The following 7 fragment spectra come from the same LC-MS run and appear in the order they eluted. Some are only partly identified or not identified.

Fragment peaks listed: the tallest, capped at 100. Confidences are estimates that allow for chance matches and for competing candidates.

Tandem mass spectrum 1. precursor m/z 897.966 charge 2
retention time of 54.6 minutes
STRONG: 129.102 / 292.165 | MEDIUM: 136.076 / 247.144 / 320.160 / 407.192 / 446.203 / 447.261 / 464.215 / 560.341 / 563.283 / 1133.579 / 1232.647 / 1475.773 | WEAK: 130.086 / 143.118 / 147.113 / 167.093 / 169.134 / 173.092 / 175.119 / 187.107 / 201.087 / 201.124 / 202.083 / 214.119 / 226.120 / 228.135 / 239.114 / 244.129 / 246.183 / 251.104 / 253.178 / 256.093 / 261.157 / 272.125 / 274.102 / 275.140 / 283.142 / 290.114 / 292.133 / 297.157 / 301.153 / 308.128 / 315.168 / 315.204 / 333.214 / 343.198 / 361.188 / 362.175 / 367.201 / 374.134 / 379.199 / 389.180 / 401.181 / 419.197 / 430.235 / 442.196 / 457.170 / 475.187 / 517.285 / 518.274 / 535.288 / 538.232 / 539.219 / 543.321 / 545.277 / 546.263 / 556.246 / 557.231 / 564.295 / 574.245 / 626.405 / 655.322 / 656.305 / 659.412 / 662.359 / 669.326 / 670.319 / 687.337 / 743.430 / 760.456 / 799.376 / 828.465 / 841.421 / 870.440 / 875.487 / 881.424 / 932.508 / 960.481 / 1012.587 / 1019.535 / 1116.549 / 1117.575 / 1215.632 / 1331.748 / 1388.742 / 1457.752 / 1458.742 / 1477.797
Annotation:
147.113: y1 +K
246.183: y2 +V
333.214: y3 +S
447.261: y4 +N
560.341: y5 +L
659.412: y6 +V
760.456: y7 +T
875.487: y8 +D
932.508: y9 +G
1019.535: y10 +S
1133.579: y11 +N
1232.647: y12 +V
1388.742: y14 +GV
1475.773: y15 +S
320.160: b2 +[Carbamidomethyl]-VY
407.192: b3 +S
464.215: b4 +G
563.283: b5 +V
662.359: b6 +V
130.086: y1-NH3
315.204: y3-H2O
430.235: y4-NH3
543.321: y5-NH3
743.430: y7-NH3
1116.549: y11-NH3
1215.632: y12-NH3
1457.752: y15-H2O
1458.742: y15-NH3
389.180: b3-H2O
446.203: b4-H2O
545.277: b5-H2O
129.102: a1
292.165: a2
379.199: a3
535.288: a5
187.107: SV internal
201.124: TV internal
202.083: NS internal
214.119: VN internal
226.120: SGV-H2O internal
228.135: LN internal
244.129: SGV internal
251.104: YS internal
256.093: GDT-H2O internal
274.102: GDT internal
283.142: VNS-H2O internal
297.157: LNS-H2O internal
301.153: VNS internal
315.168: LNS internal
343.198: SGVV internal
374.134: NSGD internal
136.076: imm Y
Best candidate: [Carbamidomethyl]-VYSGVVNSGDTVLNSVK
Chance of being right: 0.55
Not ruled out: something else [0.45]

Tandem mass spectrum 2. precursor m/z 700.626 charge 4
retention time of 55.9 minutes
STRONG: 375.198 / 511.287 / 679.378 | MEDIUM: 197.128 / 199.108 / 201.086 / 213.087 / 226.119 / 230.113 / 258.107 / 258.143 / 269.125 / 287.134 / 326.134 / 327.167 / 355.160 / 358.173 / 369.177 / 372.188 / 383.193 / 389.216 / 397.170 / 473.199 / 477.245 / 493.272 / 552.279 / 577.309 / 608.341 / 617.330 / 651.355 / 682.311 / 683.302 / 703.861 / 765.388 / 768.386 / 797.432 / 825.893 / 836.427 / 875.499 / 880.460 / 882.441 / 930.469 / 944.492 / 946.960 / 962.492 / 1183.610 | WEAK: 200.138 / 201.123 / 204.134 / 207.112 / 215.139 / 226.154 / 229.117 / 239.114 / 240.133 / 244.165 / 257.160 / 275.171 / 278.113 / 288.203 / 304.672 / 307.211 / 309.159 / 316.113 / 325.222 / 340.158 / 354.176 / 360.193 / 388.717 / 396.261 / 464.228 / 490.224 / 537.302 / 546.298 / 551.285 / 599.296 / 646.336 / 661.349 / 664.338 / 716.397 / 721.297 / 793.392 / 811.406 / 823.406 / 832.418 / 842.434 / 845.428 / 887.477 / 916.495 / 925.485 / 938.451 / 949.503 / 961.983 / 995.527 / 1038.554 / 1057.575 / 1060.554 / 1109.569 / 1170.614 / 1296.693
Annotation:
275.171: y2 +QK
389.216: y3 +N
552.279: y4 +Y
651.355: y5 +V
765.388: y6 +N
383.193: y6^2+
836.427: y7 +A
949.503: y8 +L
1183.610: y10 +SF
1296.693: y11 +L
880.460: y15^2+
961.983: y16^2+ +Y
226.154: b2 +KP
325.222: b3 +V
396.261: b4 +A
511.287: b5 +D
608.341: b6 +P
304.672: b6^2+
679.378: b7 +A
388.717: b8^2+ +P
875.499: b9 +V
1038.554: b10 +Y
257.160: y2-H2O
258.143: y2-NH3
372.188: y3-NH3
823.406: y14-NH3^2+
307.211: b3-H2O
493.272: b5-H2O
842.434: b16-H2O^2+
327.167: PQT internal
355.160: ADPA internal
360.193: PVY internal
464.228: PQTH internal
551.285: PVADPA internal
577.309: PQTHL internal
664.338: PQTHLS internal
962.492: y16^2+ isotope
Best candidate: KPVADPAPVYPQTHLSFLANVYNQK picked at isotope +2
Chance of being right: 0.99

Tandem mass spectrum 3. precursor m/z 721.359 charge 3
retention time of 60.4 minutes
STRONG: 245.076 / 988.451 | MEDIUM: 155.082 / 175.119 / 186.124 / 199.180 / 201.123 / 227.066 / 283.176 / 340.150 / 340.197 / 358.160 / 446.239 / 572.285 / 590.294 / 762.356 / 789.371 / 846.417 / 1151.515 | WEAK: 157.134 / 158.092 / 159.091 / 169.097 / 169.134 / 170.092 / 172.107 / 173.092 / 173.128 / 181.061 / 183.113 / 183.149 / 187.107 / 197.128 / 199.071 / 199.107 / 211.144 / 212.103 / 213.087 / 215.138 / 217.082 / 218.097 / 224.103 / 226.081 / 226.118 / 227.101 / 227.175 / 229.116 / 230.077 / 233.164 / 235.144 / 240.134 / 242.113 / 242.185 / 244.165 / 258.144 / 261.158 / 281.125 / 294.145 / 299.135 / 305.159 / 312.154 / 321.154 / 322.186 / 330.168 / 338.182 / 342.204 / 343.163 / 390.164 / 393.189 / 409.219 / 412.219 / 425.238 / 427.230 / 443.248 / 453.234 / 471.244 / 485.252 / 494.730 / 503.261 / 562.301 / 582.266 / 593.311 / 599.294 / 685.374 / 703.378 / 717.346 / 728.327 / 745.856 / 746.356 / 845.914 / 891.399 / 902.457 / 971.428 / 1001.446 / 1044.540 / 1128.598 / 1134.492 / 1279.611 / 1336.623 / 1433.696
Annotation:
175.119: y1 +R
338.182: y2 +Y
485.252: y3 +F
599.294: y4 +N
762.356: y5 +Y
891.399: y6 +E
988.451: y7 +P
494.730: y7^2+
1151.515: y8 +Y
1279.611: y9 +K
1336.623: y10 +G
1433.696: y11 +P
717.346: y11^2+
745.856: y12^2+ +G
789.371: y13^2+ +S
845.914: y14^2+ +I
902.457: y15^2+ +L
245.076: b2 +ED
358.160: b3 +L
471.244: b4 +L
158.092: y1-NH3
321.154: y2-NH3
582.266: y4-NH3
971.428: y7-NH3
1134.492: y8-NH3
227.066: b2-H2O
340.150: b3-H2O
453.234: b4-H2O
217.082: a2
330.168: a3
443.248: a4
155.082: GP internal
173.128: IS-CO internal
183.113: IS-H2O internal
186.124: GK internal
199.107: PE-CO internal
199.180: LL-CO internal
201.123: IS internal
212.103: GPG internal
224.103: SGP-H2O internal
227.101: PE internal
227.175: LL internal
229.116: DL internal
240.134: ISG-H2O internal
242.113: SGP internal
258.144: ISG internal
283.176: PGK internal
299.135: SGPG internal
340.197: GPGK internal
342.204: DLL internal
390.164: YPE internal
446.239: PGKY internal
746.356: y12^2+ isotope
846.417: y14^2+ isotope
Best candidate: EDLLISGPGKYPEYNFYR picked at isotope +1
Chance of being right: 0.99

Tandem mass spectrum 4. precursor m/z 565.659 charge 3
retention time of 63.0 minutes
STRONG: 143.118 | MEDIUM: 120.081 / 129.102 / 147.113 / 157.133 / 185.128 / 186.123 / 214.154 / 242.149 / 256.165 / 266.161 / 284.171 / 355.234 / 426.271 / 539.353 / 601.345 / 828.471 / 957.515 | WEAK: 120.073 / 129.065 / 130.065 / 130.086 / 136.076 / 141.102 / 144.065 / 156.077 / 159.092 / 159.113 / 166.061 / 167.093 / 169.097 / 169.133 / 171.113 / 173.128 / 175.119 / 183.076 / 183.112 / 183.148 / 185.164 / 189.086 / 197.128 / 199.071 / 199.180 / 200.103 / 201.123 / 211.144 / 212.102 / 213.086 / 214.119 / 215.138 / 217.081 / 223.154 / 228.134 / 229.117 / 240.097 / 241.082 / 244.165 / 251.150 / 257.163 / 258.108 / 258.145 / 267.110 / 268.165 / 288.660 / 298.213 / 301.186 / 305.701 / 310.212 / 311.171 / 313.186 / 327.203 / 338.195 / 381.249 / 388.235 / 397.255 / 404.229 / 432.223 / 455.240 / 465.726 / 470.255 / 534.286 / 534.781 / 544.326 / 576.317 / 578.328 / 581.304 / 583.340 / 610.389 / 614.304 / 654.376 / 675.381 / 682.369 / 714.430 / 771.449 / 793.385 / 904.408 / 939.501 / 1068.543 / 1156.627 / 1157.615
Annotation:
147.113: y1 +K
284.171: y2 +H
397.255: y3 +I
544.326: y4 +F
601.345: y5 +G
714.430: y6 +I
771.449: y7 +G
828.471: y8 +G
957.515: y9 +E
171.113: b1 +[Carbamidomethyl]-L
242.149: b2 +A
355.234: b3 +I
426.271: b4 +A
539.353: b5 +L
610.389: b6 +A
129.102: y1-H2O
130.086: y1-NH3
266.161: y2-H2O
939.501: y9-H2O
470.255: y9-H2O^2+
1068.543: y10-NH3
534.286: y10-H2O^2+
534.781: y10-NH3^2+
143.118: a1
214.154: a2
157.133: AI-CO internal
185.128: AI internal
200.103: AQ internal
223.154: IH-CO internal
228.134: GGI internal
240.097: QE-H2O internal
251.150: IH internal
256.165: AIA internal
258.108: QE internal
298.213: IAL internal
313.186: LAQ internal
455.240: GFIH internal
120.081: imm F
Best candidate: [Carbamidomethyl]-LAIALAQEGGIGFIHK
Chance of being right: 0.90

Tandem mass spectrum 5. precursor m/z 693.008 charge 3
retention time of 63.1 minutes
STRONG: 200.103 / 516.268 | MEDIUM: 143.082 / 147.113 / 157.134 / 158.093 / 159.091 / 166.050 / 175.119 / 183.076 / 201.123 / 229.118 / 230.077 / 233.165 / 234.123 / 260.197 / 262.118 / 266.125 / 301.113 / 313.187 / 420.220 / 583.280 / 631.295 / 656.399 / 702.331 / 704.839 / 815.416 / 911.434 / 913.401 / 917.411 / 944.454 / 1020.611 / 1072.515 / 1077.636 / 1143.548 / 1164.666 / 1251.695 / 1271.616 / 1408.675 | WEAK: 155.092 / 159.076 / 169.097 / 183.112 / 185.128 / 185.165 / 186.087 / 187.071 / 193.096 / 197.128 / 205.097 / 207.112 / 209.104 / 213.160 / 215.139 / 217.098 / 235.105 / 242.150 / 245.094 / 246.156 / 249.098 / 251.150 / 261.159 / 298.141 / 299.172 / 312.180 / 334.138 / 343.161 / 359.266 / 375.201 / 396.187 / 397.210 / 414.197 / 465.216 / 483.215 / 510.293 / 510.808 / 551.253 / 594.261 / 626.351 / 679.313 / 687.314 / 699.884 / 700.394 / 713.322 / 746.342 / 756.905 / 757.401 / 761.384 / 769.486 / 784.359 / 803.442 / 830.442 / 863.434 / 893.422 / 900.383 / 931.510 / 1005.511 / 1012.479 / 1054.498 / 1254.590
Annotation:
175.119: y1 +R
312.180: y2 +H
516.268: y4 +GF
631.295: y5 +N[Deamidated]
702.331: y6 +A
815.416: y7 +L
944.454: y8 +E
1072.515: y9 +Q
1143.548: y10 +A
1271.616: y11 +Q
1408.675: y12 +H
704.839: y12^2+
761.384: y13^2+ +I
911.434: y16^2+ +DNA
143.082: b2 +AA
1005.511: b10
158.093: y1-NH3
1054.498: y9-H2O
1254.590: y11-NH3
299.172: NAI internal
301.113: DNA internal
343.161: IDN internal
414.197: AIDN internal
Best candidate: AAIDNAIHQAQELAN[Deamidated]GFHR
Chance of being right: 0.90

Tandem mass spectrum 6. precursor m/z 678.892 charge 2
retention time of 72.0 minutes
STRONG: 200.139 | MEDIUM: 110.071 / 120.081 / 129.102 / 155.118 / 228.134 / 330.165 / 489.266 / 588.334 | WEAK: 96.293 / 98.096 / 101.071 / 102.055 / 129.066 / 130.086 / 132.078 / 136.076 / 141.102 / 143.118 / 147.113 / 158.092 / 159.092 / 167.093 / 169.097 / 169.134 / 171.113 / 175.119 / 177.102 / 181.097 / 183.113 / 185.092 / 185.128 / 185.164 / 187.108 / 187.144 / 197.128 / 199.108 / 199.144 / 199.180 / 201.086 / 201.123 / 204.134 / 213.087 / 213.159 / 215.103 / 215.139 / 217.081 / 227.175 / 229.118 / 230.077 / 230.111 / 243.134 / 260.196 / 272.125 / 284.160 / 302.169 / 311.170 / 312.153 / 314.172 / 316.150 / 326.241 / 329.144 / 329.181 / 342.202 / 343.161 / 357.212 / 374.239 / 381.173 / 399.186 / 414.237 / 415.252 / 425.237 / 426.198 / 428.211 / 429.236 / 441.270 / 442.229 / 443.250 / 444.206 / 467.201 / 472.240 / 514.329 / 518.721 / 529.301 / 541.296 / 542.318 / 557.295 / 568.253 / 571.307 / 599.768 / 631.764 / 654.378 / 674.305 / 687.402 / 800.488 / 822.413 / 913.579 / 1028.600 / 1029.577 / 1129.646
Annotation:
147.113: y1 +K
260.196: y2 +L
374.239: y3 +N
489.266: y4 +D
588.334: y5 +V
687.402: y6 +V
800.488: y7 +L
913.579: y8 +I
1028.600: y9 +D
1129.646: y10 +T
228.134: b2 +[Carbamidomethyl]-GI
329.181: b3 +T
444.206: b4 +D
557.295: b5 +I
129.102: y1-H2O
130.086: y1-NH3
357.212: y3-NH3
472.240: y4-NH3
571.307: y5-NH3
311.170: b3-H2O
426.198: b4-H2O
200.139: a2
529.301: a5
185.164: LV-CO internal
187.108: VD-CO internal
187.144: IT-CO internal
197.128: IT-H2O internal
199.144: VV internal
199.180: IL-CO internal
201.123: DI-CO internal
213.159: LV internal
215.103: VD internal
215.139: IT internal
217.081: TD internal
227.175: IL internal
229.118: DI internal
230.077: DN internal
312.153: ITD-H2O internal
314.172: VVD internal
326.241: ILV internal
329.144: VDN internal
330.165: ITD internal
342.202: DIL internal
343.161: DNL internal
428.211: VVDN internal
441.270: DILV internal
442.229: VDNL internal
443.250: ITDI internal
Best candidate: [Carbamidomethyl]-GITDILVVDNLK
Chance of being right: 0.75
Not ruled out: something else [0.25]

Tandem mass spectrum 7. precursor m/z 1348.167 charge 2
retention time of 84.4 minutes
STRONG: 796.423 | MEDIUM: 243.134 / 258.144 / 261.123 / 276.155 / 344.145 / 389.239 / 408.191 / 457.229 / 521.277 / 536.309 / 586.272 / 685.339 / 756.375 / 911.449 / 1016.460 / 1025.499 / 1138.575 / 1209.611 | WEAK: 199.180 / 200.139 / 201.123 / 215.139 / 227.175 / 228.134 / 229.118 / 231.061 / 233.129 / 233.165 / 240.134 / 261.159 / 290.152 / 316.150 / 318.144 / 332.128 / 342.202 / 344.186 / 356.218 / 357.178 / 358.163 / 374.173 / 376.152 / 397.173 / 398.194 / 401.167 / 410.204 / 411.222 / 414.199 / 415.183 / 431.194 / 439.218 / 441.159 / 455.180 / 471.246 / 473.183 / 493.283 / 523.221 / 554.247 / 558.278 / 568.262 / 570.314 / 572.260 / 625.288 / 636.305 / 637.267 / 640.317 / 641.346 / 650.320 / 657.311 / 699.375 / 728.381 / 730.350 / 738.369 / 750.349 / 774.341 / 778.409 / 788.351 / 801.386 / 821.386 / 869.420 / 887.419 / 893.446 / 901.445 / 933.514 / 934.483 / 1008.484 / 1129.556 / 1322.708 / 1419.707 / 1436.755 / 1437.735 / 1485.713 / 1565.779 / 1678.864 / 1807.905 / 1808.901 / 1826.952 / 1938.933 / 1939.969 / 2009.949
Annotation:
276.155: y2 +EK
389.239: y3 +I
536.309: y4 +F
699.375: y5 +Y
796.423: y6 +P
911.449: y7 +D
1025.499: y8 +N
1138.575: y9 +L
1209.611: y10 +A
1322.708: y11 +I
1436.755: y12 +N
1565.779: y13 +E
1678.864: y14 +L
1807.905: y15 +E
1938.933: y16 +M
231.061: b2 +DD
344.145: b3 +L
457.229: b4 +L
586.272: b5 +E
685.339: b6 +V
756.375: b7 +A
887.419: b8 +M
1016.460: b9 +E
1129.556: b10 +L
1485.713: b13 +ENI
258.144: y2-H2O
778.409: y6-H2O
893.446: y7-H2O
1419.707: y12-NH3
439.218: b4-H2O
568.262: b5-H2O
738.369: b7-H2O
316.150: a3
558.278: a5
728.381: a7
199.180: LL-CO internal
200.139: NI-CO internal
201.123: DL-CO internal
215.139: LE-CO internal
227.175: LL internal
228.134: NI internal
229.118: DL internal
233.129: PY-CO internal
233.165: FI-CO internal
243.134: LE internal
261.123: PY internal
261.159: FI internal
332.128: AME internal
342.202: DLL internal
356.218: LLE internal
357.178: LEN internal
374.173: MEL internal
376.152: DPY internal
408.191: PYF internal
414.199: ALND internal
431.194: EVAM internal
471.246: DLLE internal
521.277: PYFI internal
523.221: DPYF internal
650.320: PYFIE internal
1808.901: y15 isotope
Best candidate: DDLLEVAMELENIALNDPYFIEK picked at isotope +1
Chance of being right: 0.99

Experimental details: The sample was taken from Escherichia coli. The peptides result from digestion with trypsin. Fragmentation by HCD; spectra measured on Q Exactive.